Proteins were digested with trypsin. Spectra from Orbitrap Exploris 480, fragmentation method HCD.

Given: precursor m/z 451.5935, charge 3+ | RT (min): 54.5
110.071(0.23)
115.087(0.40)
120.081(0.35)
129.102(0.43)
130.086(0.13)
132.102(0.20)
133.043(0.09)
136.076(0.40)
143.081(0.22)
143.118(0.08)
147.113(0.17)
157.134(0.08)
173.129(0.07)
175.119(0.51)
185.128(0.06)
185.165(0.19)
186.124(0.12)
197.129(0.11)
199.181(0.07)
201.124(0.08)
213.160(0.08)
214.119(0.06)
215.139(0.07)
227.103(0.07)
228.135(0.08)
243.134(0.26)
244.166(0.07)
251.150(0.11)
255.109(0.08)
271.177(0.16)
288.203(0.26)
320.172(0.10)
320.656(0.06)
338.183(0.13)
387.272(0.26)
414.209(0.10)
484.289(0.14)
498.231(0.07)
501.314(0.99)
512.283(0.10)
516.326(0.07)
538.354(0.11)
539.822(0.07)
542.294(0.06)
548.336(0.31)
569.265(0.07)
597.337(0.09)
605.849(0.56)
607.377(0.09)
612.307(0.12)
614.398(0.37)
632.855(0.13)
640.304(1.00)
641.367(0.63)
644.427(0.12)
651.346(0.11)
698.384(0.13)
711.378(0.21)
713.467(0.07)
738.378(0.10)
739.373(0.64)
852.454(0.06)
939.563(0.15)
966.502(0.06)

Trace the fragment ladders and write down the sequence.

Precursor neutral mass is 1351.759 Da (m/z 451.5935, charge state 3+).

y series, C-terminal end first, starting from the mass of water plus a proton (19.018):
y1 175.119: +156.101 = R
y2 288.203: +113.084 = L/I
y3 387.272: +99.069 = V
y4 501.314: +114.042 = N
y5 614.398: +113.084 = L/I
y6 713.467: +99.069 = V
y8 939.563: +226.096 = possibly E + P (order not shown)
Final y -> MH+: 413.20 = an unresolved gap

The b ladder begins at 1.007 (a proton) and is read from the N-terminus:
b2 143.081: +142.074 = a mass that would fit A + A
b4 414.209: +271.128 = possibly D + R (order not shown)
b6 640.304: +226.095 = possibly E + P (order not shown)
b7 739.373: +99.069 = V
b8 852.454: +113.081 = L/I
b9 966.502: +114.048 = N
From the final b ion to the full peptide (MH+, water subtracted): 368.25 = an unresolved gap

What the steps support is [142.074][271.128][226.095]VLNVLR; they leave the rest open. Mass does not tell L from I, so L stands for either.

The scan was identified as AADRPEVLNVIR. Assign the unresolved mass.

- AA: calculated 142.074, observed 142.074
- DR: calculated 271.128, observed 271.128
- PE: calculated 226.095, observed 226.095
The peptide's calculated mass is 1351.757 Da.

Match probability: 99%
Peak labels: 115.087 a_2, 143.081 b_2, 175.119 y_1, 185.165 internal-VL-CO, 186.124 internal-NV-CO, 213.160 internal-VL, 214.119 internal-NV, 227.103 internal-PE, 228.135 internal-LN, 271.177 y_2-NH3, 288.203 y_2, 320.656 b_6++, 387.272 y_3, 414.209 b_4, 484.289 y_4-NH3, 498.231 internal-DRPE, 501.314 y_4, 539.822 y_9-NH3++, 548.336 y_9++, 597.337 y_10-NH3++, 605.849 y_10++, 612.307 a_6, 614.398 y_5, 632.855 y_11-NH3++, 640.304 b_6, 641.367 y_11++, 711.378 a_7, 713.467 y_6, 739.373 b_7, 852.454 b_8, 939.563 y_8, 966.502 b_9